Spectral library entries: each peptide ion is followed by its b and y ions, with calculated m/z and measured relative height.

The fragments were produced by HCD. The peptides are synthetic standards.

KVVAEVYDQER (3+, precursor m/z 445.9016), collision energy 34
175.119 325 y1+
216.614 5 y3++
228.171 34 b2+
264.163 2 b5++
274.127 7 y4++
304.162 134 y2+
327.239 115 b3+
355.659 42 y5++
398.276 154 b4+
432.220 746 y3+
505.233 5 y8++
527.319 472 b5+
547.247 999 y4+
626.387 222 b6+
710.310 595 y5+
789.451 5 b7+
809.379 49 y6+
904.477 2 b8+
1009.458 2 y8+

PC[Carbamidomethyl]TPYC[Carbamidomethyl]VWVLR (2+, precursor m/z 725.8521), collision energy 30
175.119 54 y1+
258.091 460 b2+
288.203 37 y2+
359.138 270 b3+
387.271 35 y3+
546.787 150 y8++
573.351 85 y4+
597.310 73 y9++
672.419 52 y5+
677.326 7 y10++
832.450 128 y6+
878.354 6 b7+
995.513 85 y7+
1064.433 7 b8+
1092.566 999 y8+
1193.614 429 y9+
1353.644 111 y10+

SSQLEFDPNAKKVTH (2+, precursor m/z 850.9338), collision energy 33
156.077 633 y1+
175.071 75 b2+
257.124 402 y2+
303.130 511 b3+
356.193 114 y3+
416.214 337 b4+
447.761 150 y8++
484.288 200 y4+
545.257 198 b5+
578.809 59 y10++
612.383 96 y5+
643.330 78 y11++
673.341 19 b12++
683.420 60 y6+
692.325 35 b6+
699.872 87 y12++
722.875 23 b13++
763.902 52 y13++
773.399 20 b14++
797.463 34 y7+
807.352 62 b7+
894.516 999 y8+
1009.543 202 y9+
1089.485 21 b10+
1156.611 275 y10+
1285.654 223 y11+
1345.675 49 b12+
1398.738 102 y12+
1444.743 82 b13+
1545.791 71 b14+

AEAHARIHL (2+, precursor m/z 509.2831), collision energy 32
132.102 78 y1+
201.087 572 b2+
269.161 349 y2+
272.124 44 b3+
318.664 104 b6++
373.725 840 y6++
375.206 40 b7++
382.245 38 y3+
409.183 160 b4+
409.243 915 y7++
443.736 563 b8++
473.764 200 y8++
480.220 62 b5+
538.346 205 y4+
609.383 999 y5+
636.321 282 b6+
746.442 546 y6+
749.405 316 b7+
817.479 612 y7+
886.464 53 b8+
946.522 50 y8+

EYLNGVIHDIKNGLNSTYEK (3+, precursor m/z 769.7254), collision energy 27
147.113 248 y1+
293.113 519 b2+
439.219 141 y3+
577.296 148 y10++
633.838 347 y11++
676.330 115 b6+
759.881 428 y13++
816.423 355 y14++
894.468 492 y16++
911.447 225 y8+
934.979 131 b17++
951.489 999 y17++
1008.031 862 y18++
1016.510 189 b18++
1025.490 466 y9+
1154.584 158 b10+